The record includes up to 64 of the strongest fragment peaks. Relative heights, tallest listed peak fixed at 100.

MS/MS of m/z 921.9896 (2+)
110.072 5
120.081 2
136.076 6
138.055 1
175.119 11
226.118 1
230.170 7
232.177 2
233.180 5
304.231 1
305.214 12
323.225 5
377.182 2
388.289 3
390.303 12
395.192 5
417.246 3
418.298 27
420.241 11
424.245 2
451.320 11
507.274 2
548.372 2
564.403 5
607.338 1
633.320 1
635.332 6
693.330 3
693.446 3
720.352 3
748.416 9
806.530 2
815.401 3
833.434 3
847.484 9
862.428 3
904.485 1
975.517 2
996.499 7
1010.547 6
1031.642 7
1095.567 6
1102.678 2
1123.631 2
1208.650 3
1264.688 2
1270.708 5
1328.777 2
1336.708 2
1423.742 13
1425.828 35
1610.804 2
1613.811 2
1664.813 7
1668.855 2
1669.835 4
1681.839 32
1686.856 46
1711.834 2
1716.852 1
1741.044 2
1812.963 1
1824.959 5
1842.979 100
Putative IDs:
* [TMTpro]-DSQLVYLSSELER (confidence 0.99)
Molecular formula: C74[13C]7H132N18[15N]2O28 | Monoisotopic mass: 1841.9695 Da | Explained intensity: 44% | Backbone bonds with an ion: 10 of 12 | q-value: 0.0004 | Source protein: Golgin subfamily B member 1 isoform X1 (GOLGB1, A0A9F5IZS5) | Location: 2693-2705 | Precursor neutral mass: 1841.965 Da
Assignments:
ion	m/z
imm Y	136.076
y1	175.119
tag ion	305.214
y3	417.246
b1	420.241
b2	507.274
a3	607.338
y5	633.320
b3	635.332
y6	720.352
b4	748.416
y7	833.434
b5	847.484
y8	996.499
b6	1010.547
y9	1095.567
b7	1123.631
y10	1208.650
y11	1336.708
y12	1423.742
b12	1668.855
p	1842.979

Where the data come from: Sample species: Python bivittatus. Experimental condition: material: heart ventricle tissue; mixed: pooled feeding timepoints (TMT multiplex). enzyme=trypsin. Instrument of acquisition: Q Exactive HF-X. Peaks come from MaxQuant's processed lists, in which most multiply charged fragments are given as 1+.